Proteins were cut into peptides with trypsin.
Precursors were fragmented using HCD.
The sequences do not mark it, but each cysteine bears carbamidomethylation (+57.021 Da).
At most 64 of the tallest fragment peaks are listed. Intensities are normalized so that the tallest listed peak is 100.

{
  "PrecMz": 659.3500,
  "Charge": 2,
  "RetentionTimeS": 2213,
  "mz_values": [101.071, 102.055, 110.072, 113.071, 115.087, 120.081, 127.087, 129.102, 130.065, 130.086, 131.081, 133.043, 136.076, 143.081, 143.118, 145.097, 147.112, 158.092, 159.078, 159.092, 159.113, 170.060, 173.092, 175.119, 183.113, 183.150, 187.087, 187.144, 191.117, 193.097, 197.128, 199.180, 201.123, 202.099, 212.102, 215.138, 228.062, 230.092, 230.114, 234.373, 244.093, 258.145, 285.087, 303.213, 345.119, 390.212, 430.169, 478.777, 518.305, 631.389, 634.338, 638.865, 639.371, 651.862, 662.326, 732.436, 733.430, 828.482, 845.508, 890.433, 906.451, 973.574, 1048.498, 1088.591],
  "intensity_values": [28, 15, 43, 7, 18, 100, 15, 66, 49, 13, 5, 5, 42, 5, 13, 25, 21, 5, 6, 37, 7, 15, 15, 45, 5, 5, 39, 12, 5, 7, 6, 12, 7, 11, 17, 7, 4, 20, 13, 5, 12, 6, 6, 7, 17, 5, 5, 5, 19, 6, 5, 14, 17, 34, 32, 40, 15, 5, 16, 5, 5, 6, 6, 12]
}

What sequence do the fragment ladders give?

The precursor ion at m/z 659.3500 carries charge 2+, so its neutral mass is 1316.685 Da.

y ladder from the C-terminus, baseline water + proton = 19.018:
y1 147.112: +128.094 = K
y2 303.213: +156.101 = R
y4 518.305: +215.092 = possibly N + T, or Q + S (order not shown)
y5 631.389: +113.084 = L/I
y6 732.436: +101.047 = T
y8 973.574: +241.138 = possibly L/I + Q (order not shown)
y9 1088.591: +115.017 = D
Going from the last y ion to the whole peptide (MH+): 229.10 = possibly Q + T (order not shown)

Reading from the N-terminal end, the b series starts at a proton (1.007):
b? 230.092: +229.085 = possibly D + N (order not shown)
b? 345.119: +115.027 = D

The steps fix {229.085}D{241.138}TL{215.092}RK, where a mass stands for residues that they leave open. Read L as L or I.

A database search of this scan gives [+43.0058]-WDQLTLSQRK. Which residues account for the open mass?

229.085 = [+43.0058]-W (calculated 229.085)
241.138 = QL (calculated 241.143)
215.092 = SQ (calculated 215.091)
Calculated mass 1316.684 Da; observed 1316.685 Da.

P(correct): 99%
Fragment annotation: 129.102 y1-H2O, 732.436 y6, 159.092 W immonium, 101.071 Q immonium, 147.112 y1, 230.092 b1, 518.305 y4, 345.119 b2, 130.086 y1-NH3, 1088.591 y9, 202.099 a1, 303.213 y2, 631.389 y5, 973.574 y8, 478.777 y8-NH3^2+, 828.482 y7-NH3